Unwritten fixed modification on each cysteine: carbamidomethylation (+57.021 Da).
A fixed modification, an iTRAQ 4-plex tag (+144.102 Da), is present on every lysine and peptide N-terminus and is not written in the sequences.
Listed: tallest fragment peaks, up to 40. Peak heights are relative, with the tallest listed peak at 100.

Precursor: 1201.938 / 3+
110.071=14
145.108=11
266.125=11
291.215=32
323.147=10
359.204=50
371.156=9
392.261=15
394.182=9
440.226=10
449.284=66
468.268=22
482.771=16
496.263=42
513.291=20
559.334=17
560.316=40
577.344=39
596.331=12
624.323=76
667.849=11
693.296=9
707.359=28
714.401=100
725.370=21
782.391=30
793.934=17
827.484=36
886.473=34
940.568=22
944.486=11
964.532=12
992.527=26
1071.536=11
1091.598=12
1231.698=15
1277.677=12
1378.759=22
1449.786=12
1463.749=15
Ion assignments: immonium H at 110.07 | tag ion at 145.11 | int(HQ) at 266.13 | y1 at 291.22 | int(GQH) at 323.15 | b2 at 359.20 | y2 at 392.26 | int(GQHA) at 394.18 | b7++ at 440.23 | y3 at 449.28 | a3 at 468.27 | b3 at 496.26 | y4-H2O at 559.33 | y4-NH3 at 560.32 | y4 at 577.34 | a4 at 596.33 | b4 at 624.32 | b11++ at 667.85 | b5-H2O at 707.36 | y5 at 714.40 | b5 at 725.37 | b6 at 782.39 | y12++ at 793.93 | y6 at 827.48 | y14++ at 886.47 | y7 at 940.57 | a8 at 964.53 | b8 at 992.53 | b9 at 1091.60 | y9 at 1231.70 | b10 at 1277.68 | y10 at 1378.76 | y11 at 1449.79 | b12 at 1463.75
Peptide matches:
1. VDHQTGPIVWGEPGTNGQHAFYQLIHQGTK | 99%
Modified residues: only the fixed ones; Chemical formula: C157[13C]6H243N45[15N]2O46; Monoisotopic mass: 3602.8262 Da; Explained intensity: 92%; Backbone bonds with an ion: 23 of 29; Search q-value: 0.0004; Protein: Glucose-6-phosphate isomerase (GPI, P06744); Protein positions: 371-400; Organism: Homo sapiens; Residues whose order the peaks leave open: V1-D2, P13-N16, G17-Q18, Y22-Q23

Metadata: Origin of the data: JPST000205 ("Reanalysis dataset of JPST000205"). Sample from Homo sapiens. iTRAQ 4-plex labelled peptides from HCT116 clones, SCX fractionation, reversed-phase LC-MS/MS on LTQ Orbitrap Velos with HCD (and CID) fragmentation. Recorded for this sample: strain: HCT116; material: cells; health: colorectal cancer; itraq mix: metastatic clone (116, 117) vs non-metastatic parent clone (114, 115). Protein digestion was performed with trypsin. Spectrometer: LTQ Orbitrap Velos.